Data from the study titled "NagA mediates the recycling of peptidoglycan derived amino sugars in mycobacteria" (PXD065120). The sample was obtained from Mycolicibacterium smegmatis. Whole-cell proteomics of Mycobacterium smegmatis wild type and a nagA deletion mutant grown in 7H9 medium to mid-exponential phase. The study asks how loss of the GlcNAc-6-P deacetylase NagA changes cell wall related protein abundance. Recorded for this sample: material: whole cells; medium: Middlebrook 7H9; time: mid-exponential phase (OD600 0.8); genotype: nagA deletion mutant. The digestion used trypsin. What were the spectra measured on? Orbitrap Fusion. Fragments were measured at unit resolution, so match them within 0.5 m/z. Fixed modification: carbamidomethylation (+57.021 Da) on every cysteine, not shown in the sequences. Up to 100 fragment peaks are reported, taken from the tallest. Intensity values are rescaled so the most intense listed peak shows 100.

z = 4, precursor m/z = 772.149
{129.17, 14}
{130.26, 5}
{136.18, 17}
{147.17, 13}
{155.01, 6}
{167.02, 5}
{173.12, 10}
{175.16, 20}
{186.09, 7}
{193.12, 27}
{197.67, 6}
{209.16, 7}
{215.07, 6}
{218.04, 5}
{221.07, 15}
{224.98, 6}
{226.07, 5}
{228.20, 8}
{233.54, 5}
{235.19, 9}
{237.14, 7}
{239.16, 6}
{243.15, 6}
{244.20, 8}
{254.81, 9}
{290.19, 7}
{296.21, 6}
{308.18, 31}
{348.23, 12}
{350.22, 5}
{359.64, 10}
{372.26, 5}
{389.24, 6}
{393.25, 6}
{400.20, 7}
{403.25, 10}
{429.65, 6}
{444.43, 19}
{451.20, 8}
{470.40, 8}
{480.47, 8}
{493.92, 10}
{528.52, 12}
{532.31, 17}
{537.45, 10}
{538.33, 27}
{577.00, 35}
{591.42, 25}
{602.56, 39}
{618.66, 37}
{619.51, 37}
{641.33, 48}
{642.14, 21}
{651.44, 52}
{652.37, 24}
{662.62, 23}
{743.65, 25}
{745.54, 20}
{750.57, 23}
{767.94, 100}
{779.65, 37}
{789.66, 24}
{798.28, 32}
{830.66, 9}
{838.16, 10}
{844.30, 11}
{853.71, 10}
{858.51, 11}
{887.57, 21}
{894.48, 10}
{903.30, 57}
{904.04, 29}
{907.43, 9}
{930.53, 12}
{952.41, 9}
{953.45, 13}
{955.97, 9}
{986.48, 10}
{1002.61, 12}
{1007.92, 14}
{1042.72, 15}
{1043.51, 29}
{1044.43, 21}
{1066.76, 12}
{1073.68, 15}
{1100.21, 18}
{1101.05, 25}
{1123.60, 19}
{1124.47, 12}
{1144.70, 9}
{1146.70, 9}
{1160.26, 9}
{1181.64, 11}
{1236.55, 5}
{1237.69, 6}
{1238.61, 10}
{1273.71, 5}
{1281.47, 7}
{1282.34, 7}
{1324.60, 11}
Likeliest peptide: DRPQTFLAGGHTPLHANGAAADHVISYLR
Confidence in the match: firm
Other contenders: none
PTMs: none; Formula: C136H209N43O40; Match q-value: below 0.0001; Protein match: Putative maltooligosyltrehalose synthase (MSMEG3192, A4ZHS7); Location: 667-695; Measured neutral mass: 3084.567 Da
Annotated peaks:
- y1, 175.16
- y3, 451.20
- y4, 538.33
- y5, 651.44
- y6, 750.57
- y7, 887.57
- y7^2, 444.43
- y8, 1002.61
- y9, 1073.68
- y9^2, 537.45
- y10, 1144.70
- y15^2, 798.28
- y17^2, 903.30
- y17^3, 602.56
- y18^2, 953.45
- b6, 745.54
- b7, 858.51
- b9, 986.48
- b9^2, 493.92
- b10, 1043.51
- b12^2, 641.33
- b17^2, 907.43
- b21^2, 1042.72
- b22^2, 1100.21
- b23^3, 779.65
- a2, 244.20
- parent-H2O^4, 767.94
- Y immonium, 136.18
- y5 13C, 652.37
- b10 13C, 1044.43